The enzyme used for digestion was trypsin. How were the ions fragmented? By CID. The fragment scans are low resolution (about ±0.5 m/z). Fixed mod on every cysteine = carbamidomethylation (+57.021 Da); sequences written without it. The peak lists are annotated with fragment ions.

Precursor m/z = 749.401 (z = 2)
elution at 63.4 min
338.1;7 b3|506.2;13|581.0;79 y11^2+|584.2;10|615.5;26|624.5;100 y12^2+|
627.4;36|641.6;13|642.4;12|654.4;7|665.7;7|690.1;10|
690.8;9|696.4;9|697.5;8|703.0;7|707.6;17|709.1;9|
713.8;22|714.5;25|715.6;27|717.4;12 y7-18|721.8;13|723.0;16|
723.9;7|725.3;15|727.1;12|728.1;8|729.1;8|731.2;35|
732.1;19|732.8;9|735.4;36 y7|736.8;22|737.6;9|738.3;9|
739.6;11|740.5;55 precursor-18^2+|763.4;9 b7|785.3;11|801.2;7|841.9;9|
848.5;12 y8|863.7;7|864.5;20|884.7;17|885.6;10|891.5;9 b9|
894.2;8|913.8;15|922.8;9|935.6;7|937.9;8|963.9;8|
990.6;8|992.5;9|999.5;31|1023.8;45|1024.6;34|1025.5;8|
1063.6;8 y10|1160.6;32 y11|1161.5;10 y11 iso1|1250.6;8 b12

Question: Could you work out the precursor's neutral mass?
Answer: Mass (neutral) 1496.787 Da, computed as (m/z − 1.00728) × 2.

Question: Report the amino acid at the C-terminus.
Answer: It is lysine (K).

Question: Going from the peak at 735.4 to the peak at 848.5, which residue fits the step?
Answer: Measured gap 113.1 versus residue mass 113.1: a match to leucine or isoleucine (L/I).

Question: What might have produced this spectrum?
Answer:
- SYSPSQIGAFVLTK 99%

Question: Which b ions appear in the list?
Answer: b3, b7, b9 and b12.

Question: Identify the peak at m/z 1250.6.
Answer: The signal at m/z 1250.6 corresponds to b12, namely the first 12 residues (SYSPSQIGAFVL), charge 1+.

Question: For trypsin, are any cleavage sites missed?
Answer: None.

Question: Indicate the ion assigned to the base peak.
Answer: The peak at m/z 624.5 is y12^2+: the last 12 residues (SPSQIGAFVLTK), charge 2+.